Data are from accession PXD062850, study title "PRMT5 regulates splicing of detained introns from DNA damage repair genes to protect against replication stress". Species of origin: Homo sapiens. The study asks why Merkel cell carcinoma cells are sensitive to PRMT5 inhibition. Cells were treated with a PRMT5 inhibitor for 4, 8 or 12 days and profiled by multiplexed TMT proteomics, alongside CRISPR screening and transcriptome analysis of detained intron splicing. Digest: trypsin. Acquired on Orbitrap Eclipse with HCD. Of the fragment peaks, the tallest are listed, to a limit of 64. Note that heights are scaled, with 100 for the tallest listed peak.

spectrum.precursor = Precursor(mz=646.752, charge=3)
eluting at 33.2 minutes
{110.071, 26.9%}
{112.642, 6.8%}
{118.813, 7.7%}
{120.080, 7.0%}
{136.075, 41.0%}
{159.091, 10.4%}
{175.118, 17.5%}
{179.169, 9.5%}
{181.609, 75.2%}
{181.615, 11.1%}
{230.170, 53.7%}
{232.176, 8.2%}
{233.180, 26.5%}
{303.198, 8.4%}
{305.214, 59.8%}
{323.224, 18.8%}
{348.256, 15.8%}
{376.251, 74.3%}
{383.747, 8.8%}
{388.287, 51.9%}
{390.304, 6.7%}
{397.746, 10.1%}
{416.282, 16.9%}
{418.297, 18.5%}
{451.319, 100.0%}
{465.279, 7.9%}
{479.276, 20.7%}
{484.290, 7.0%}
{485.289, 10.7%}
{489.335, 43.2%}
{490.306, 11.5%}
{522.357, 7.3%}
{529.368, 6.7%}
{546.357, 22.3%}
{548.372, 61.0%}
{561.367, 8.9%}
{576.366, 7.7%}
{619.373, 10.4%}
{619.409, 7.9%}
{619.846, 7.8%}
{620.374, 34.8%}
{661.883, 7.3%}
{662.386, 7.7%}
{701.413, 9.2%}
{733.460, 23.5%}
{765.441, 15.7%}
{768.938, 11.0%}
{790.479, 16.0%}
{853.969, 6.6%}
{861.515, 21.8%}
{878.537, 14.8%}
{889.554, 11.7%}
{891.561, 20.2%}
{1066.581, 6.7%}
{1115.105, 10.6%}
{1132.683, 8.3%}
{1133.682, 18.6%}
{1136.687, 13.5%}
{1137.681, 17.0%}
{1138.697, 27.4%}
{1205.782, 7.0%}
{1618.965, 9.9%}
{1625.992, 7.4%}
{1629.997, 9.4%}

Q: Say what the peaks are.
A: 451.319: y1, 376.251: b1, 548.372: y2, 305.214: tag ion, 489.335: b2, 620.374: b3, 733.460: b4, 861.515: b6, 790.479: b5, 348.256: a1, 561.367: int GAK(+304.21), 1205.782: y6

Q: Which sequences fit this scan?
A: (+304.21)-AIMLGAK(+304.21)PPK(+304.21) (0.99)